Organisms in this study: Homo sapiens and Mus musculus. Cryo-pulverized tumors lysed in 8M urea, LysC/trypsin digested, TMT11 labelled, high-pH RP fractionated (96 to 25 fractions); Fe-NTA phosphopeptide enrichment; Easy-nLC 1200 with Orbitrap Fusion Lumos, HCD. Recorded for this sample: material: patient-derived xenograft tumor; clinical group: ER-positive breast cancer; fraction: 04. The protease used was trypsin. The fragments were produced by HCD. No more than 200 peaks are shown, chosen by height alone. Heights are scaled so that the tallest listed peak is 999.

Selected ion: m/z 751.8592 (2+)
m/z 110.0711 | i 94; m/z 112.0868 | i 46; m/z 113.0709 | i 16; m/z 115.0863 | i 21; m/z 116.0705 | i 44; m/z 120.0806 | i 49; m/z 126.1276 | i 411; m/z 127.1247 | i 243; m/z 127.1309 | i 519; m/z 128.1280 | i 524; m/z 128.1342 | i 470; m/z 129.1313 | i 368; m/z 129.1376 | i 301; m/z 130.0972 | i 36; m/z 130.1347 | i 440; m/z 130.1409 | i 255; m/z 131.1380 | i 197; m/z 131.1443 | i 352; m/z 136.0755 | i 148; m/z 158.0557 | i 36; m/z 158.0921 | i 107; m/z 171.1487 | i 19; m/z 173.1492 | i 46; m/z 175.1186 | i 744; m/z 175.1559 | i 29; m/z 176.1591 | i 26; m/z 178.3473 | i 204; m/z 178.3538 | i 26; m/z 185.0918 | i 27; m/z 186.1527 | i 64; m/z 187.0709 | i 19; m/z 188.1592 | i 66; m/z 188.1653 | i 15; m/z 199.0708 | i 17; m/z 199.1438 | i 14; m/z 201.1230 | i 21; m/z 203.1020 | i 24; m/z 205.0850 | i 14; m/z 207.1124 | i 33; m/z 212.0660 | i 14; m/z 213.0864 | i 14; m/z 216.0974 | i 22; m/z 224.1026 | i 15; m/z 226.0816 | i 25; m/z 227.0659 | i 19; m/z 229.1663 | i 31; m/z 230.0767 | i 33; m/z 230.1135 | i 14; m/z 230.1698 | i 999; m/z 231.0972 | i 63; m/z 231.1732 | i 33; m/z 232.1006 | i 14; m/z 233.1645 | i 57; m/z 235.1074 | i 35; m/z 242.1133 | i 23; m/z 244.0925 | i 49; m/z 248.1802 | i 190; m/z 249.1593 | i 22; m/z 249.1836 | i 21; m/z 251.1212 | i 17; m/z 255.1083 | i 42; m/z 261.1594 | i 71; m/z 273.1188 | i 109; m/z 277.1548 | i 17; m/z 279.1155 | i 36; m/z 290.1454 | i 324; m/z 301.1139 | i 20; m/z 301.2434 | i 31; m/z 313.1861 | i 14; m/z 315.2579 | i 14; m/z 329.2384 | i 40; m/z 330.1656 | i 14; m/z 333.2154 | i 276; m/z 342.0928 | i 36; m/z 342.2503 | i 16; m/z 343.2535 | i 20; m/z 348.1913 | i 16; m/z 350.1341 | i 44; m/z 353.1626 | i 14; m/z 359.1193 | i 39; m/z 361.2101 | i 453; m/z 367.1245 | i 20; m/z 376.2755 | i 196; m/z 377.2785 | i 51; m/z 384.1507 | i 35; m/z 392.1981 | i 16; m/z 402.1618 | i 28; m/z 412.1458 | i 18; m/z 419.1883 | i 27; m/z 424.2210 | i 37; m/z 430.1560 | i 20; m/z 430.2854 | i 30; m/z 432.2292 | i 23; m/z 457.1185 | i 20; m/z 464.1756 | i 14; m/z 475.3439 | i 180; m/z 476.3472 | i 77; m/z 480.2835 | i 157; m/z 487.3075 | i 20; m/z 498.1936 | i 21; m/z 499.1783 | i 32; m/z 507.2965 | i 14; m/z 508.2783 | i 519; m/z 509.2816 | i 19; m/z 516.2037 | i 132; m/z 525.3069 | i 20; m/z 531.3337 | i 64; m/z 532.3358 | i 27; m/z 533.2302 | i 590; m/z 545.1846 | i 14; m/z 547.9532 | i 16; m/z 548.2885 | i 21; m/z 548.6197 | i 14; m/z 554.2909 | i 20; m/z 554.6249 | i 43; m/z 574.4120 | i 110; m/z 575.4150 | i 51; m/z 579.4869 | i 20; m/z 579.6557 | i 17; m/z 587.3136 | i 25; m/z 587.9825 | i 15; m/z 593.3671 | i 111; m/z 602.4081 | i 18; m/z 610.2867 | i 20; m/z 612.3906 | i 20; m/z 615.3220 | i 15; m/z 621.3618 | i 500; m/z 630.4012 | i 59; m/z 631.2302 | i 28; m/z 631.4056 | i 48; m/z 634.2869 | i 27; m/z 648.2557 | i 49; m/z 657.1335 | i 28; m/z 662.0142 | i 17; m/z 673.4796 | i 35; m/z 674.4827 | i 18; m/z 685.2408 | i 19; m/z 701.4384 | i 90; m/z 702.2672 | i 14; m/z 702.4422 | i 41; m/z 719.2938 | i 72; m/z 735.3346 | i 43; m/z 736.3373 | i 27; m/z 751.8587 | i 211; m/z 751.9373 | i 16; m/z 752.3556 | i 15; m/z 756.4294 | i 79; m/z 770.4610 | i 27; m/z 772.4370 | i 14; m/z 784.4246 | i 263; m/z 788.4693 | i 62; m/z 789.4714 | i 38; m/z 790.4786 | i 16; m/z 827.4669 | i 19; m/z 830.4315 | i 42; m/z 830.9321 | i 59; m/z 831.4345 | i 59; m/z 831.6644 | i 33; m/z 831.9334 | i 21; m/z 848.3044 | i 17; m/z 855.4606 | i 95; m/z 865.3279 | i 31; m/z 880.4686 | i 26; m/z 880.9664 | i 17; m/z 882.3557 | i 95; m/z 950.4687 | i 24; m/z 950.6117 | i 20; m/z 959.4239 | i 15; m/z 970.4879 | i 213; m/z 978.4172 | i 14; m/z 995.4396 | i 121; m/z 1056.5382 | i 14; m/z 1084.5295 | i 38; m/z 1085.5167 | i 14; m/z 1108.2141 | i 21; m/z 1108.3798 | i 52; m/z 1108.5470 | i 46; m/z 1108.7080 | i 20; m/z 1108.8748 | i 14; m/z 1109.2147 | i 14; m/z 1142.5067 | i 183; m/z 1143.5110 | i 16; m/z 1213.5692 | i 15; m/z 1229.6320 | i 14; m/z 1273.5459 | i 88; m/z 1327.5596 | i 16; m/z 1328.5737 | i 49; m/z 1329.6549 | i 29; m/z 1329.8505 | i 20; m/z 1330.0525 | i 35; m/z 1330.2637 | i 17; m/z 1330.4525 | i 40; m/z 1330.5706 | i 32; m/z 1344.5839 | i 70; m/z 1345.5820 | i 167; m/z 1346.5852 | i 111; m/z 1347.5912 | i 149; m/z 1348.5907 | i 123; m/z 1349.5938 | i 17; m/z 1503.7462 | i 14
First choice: [+229.1629]-MFLYADNEDR (confidence 0.99)
PTMs: a TMT 6/10/11-plex tag on the N-terminus
Formula: C63[13C]4H100N15[15N]O21S
Theoretical neutral mass: 1501.7074 Da
Error: -2.4 ppm
Explained intensity: 70%
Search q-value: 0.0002
Peaks accounted for:
175.1186 → y1
290.1454 → y2
419.1883 → y3
533.2302 → y4
648.2557 → y5
719.2938 → y6
882.3557 → y7
995.4396 → y8
1142.5067 → y9
361.2101 → b1
508.2783 → b2
621.3618 → b3
784.4246 → b4
855.4606 → b5
970.4879 → b6
1084.5295 → b7
1213.5692 → b8
158.0921 → y1-17
273.1188 → y2-17
402.1618 → y3-17
516.2037 → y4-17
631.2302 → y5-17
702.2672 → y6-17
865.3279 → y7-17
978.4172 → y8-17
333.2154 → a1
480.2835 → a2
593.3671 → a3
756.4294 → a4
827.4669 → a5
1056.5382 → a7
751.8587 → precursor(2+)
187.0709 → int AD
207.1124 → int YA-28
216.0974 → int NE-28
226.0816 → int NE-18
230.0767 → int DN
233.1645 → int FL-28
235.1074 → int YA
244.0925 → int NE
249.1593 → int LY-28
261.1594 → int FL
277.1548 → int LY
301.1139 → int ADN
348.1913 → int LYA
350.1341 → int YAD
359.1193 → int DNE
424.2210 → int FLY
430.1560 → int ADNE
464.1756 → int YADN
112.0868 → R-17 immonium
120.0806 → F immonium
136.0755 → Y immonium
230.1698 → cleaved tag
126.1276 → tag reporter
127.1247 → tag reporter
127.1309 → tag reporter
128.1280 → tag reporter
128.1342 → tag reporter
129.1313 → tag reporter
129.1376 → tag reporter
130.1347 → tag reporter
130.1409 → tag reporter
131.1380 → tag reporter
131.1443 → tag reporter
231.1732 → cleaved tag M+1
509.2816 → b2 M+1
752.3556 → precursor(2+) M+1
1143.5110 → y9 M+1